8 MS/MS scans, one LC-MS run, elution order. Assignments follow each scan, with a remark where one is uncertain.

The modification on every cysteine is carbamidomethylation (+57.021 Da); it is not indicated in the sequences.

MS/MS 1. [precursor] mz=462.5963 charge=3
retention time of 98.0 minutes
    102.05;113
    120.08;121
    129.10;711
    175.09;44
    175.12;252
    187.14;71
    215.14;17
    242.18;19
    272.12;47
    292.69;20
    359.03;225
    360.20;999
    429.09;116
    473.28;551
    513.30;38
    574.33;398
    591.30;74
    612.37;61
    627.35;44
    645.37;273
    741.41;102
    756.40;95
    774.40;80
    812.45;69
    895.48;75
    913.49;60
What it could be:
- IKVN[Deamidated]GVEATLGQR - 0.90
Modifications: deamidation on N4
Formula: C59H104N18O20
Labelled peaks:
    102.05;113 = imm(E)
    120.08;121 = ?
    129.10;711 = ?
    175.09;44 = ?
    175.12;252 = y1
    187.14;71 = int. TL-28
    215.14;17 = int. TL
    242.18;19 = b2
    272.12;47 = int. VN[Deamidated]G
    292.69;20 = ?
    359.03;225 = ?
    360.20;999 = y3
    429.09;116 = ?
    473.28;551 = y4
    513.30;38 = b5
    574.33;398 = y5
    591.30;74 = ?
    612.37;61 = b6
    627.35;44 = y6-18
    645.37;273 = y6
    741.41;102 = b7
    756.40;95 = y7-18
    774.40;80 = y7
    812.45;69 = b8
    895.48;75 = b9-18
    913.49;60 = b9

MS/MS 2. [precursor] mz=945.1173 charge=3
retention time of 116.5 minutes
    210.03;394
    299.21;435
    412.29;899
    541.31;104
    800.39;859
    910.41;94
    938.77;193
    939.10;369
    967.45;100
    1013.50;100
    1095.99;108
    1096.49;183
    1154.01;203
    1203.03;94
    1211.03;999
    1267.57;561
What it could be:
- LGKINDDARYYMTYDNVSGDHSGIK isolated at M+1 - 0.90
Modifications: none
Formula: C122H186N34O42S
Labelled peaks:
    210.03;394 = ?
    299.21;435 = b3
    412.29;899 = b4
    541.31;104 = y5
    800.39;859 = y8
    910.41;94 = b15^2
    938.77;193 = precursor-18^3
    939.10;369 = precursor-17^3
    967.45;100 = b16^2
    1013.50;100 = y10
    1095.99;108 = ?
    1096.49;183 = y19^2
    1154.01;203 = y20^2
    1203.03;94 = ?
    1211.03;999 = y21^2
    1267.57;561 = y22^2

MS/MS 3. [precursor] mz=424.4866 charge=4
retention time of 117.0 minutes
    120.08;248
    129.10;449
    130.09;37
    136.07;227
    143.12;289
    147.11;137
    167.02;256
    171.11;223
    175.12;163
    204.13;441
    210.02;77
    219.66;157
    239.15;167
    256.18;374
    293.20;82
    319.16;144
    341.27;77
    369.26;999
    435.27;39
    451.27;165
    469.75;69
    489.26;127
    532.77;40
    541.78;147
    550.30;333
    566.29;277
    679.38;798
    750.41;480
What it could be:
- VRIPFGSGTYKGLN[Deamidated]GK - 0.99
Modifications: deamidation on N14
Formula: C77H123N21O22
Labelled peaks:
    120.08;248 = b2-17^2
    129.10;449 = y1-18
    130.09;37 = y1-17
    136.07;227 = imm(Y)
    143.12;289 = int. GL-28
    147.11;137 = y1
    167.02;256 = ?
    171.11;223 = int. GL
    175.12;163 = ?
    204.13;441 = y2
    210.02;77 = ?
    219.66;157 = ?
    239.15;167 = b2-17
    256.18;374 = b2
    293.20;82 = ?
    319.16;144 = y3
    341.27;77 = a3
    369.26;999 = b3
    435.27;39 = ?
    451.27;165 = ?
    469.75;69 = y9^2
    489.26;127 = y5
    532.77;40 = y11-18^2
    541.78;147 = y11^2
    550.30;333 = ?
    566.29;277 = ?
    679.38;798 = ?
    750.41;480 = ?

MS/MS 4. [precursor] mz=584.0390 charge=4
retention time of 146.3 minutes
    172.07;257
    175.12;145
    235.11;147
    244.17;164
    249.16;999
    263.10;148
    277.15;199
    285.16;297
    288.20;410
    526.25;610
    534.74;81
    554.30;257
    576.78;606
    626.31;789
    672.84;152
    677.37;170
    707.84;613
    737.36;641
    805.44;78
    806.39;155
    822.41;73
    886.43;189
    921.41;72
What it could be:
- NGIYLEDLYVTPEHRGDGAGR isolated at M+1 - 0.90
Modifications: none
Formula: C101H154N30O34
Labelled peaks:
    172.07;257 = b2
    175.12;145 = y1
    235.11;147 = ?
    244.17;164 = ?
    249.16;999 = int. IY-28
    263.10;148 = ?
    277.15;199 = int. IY
    285.16;297 = b3
    288.20;410 = ?
    526.25;610 = y10^2
    534.74;81 = ?
    554.30;257 = ?
    576.78;606 = y11^2
    626.31;789 = y12^2
    672.84;152 = ?
    677.37;170 = ?
    707.84;613 = y13^2
    737.36;641 = ?
    805.44;78 = ?
    806.39;155 = ?
    822.41;73 = ?
    886.43;189 = y16^2
    921.41;72 = ?

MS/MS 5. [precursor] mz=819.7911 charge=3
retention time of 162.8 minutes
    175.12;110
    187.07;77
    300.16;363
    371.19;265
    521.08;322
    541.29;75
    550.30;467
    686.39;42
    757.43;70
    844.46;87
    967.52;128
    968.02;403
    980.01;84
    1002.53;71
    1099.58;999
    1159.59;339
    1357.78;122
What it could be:
- VKGILQQVVTQYPGTSAAQLAQR isolated at M+1 - 0.90
Modifications: none
Formula: C108H182N32O33
Labelled peaks:
    175.12;110 = y1
    187.07;77 = ?
    300.16;363 = ?
    371.19;265 = ?
    521.08;322 = ?
    541.29;75 = y11-18^2
    550.30;467 = y11^2
    686.39;42 = y6
    757.43;70 = y7
    844.46;87 = y8
    967.52;128 = ?
    968.02;403 = ?
    980.01;84 = ?
    1002.53;71 = y10
    1099.58;999 = y11
    1159.59;339 = ?
    1357.78;122 = b12

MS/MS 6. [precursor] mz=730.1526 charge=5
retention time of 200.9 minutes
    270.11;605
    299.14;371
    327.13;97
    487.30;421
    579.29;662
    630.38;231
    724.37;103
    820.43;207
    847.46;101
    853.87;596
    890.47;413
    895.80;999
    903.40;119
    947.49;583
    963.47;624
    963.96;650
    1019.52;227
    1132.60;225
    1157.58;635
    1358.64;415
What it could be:
- VINDVSEMDKVQPGDVLVSDMTDPDWEPVMKR isolated at M+2 - 0.60
Labelled peaks:
    270.11;605 = int. PGD
    299.14;371 = ?
    327.13;97 = ?
    487.30;421 = ?
    579.29;662 = y9^2
    630.38;231 = y5
    724.37;103 = ?
    820.43;207 = ?
    847.46;101 = ?
    853.87;596 = y14^2
    890.47;413 = ?
    895.80;999 = ?
    903.40;119 = y15^2
    947.49;583 = ?
    963.47;624 = y25^3
    963.96;650 = ?
    1019.52;227 = ?
    1132.60;225 = ?
    1157.58;635 = y9
    1358.64;415 = b12

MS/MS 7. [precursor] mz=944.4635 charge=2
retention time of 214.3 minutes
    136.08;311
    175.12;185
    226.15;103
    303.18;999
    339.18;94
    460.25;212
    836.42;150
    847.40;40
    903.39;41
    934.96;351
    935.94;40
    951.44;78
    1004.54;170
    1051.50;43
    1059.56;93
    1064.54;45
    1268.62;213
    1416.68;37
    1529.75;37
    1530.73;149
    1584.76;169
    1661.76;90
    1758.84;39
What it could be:
- KPMN[Deamidated]FGFLDFTGLDQR isolated at M+1 - 0.90
Modifications: deamidation on N4
Formula: C86H127N21O25S
Labelled peaks:
    136.08;311 = ?
    175.12;185 = y1
    226.15;103 = b2
    303.18;999 = y2
    339.18;94 = b3-18
    460.25;212 = ?
    836.42;150 = y7
    847.40;40 = ?
    903.39;41 = ?
    934.96;351 = precursor-18^2
    935.94;40 = ?
    951.44;78 = y8
    1004.54;170 = ?
    1051.50;43 = b9
    1059.56;93 = ?
    1064.54;45 = y9
    1268.62;213 = y11
    1416.68;37 = ?
    1529.75;37 = ?
    1530.73;149 = y13
    1584.76;169 = b14
    1661.76;90 = y14
    1758.84;39 = y15

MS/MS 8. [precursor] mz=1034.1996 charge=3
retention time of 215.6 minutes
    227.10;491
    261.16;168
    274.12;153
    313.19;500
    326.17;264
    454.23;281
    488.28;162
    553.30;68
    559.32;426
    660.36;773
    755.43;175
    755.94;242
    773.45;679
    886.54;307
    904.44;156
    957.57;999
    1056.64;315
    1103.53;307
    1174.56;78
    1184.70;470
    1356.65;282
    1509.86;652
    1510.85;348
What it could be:
- AQIVAEYQ[Deamidated]QAAGDTGSPEVQVALLTANINK - 0.75
- AQIVAEYQQ[Deamidated]AAGDTGSPEVQVALLTANINK - 0.05
These differ only in where the modification sits.
Labelled peaks (first sequence):
    227.10;491 = int. PE
    261.16;168 = y2
    274.12;153 = ?
    313.19;500 = b3
    326.17;264 = int. PEV
    454.23;281 = int. PEVQ
    488.28;162 = y4
    553.30;68 = int. PEVQV
    559.32;426 = y5
    660.36;773 = y6
    755.43;175 = y14^2
    755.94;242 = y14^2 iso1
    773.45;679 = y7
    886.54;307 = y8
    904.44;156 = b8
    957.57;999 = y9
    1056.64;315 = y10
    1103.53;307 = b10
    1174.56;78 = b11
    1184.70;470 = y11
    1356.65;282 = ?
    1509.86;652 = y14
    1510.85;348 = ?

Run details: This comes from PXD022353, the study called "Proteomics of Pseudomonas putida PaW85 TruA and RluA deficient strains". Species: Pseudomonas putida KT2440. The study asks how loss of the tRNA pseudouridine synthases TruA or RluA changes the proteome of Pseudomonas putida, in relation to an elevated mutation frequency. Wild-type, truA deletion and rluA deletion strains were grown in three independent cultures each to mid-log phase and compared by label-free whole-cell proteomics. The proteins underwent trypsin digestion. The data come from LTQ Orbitrap XL.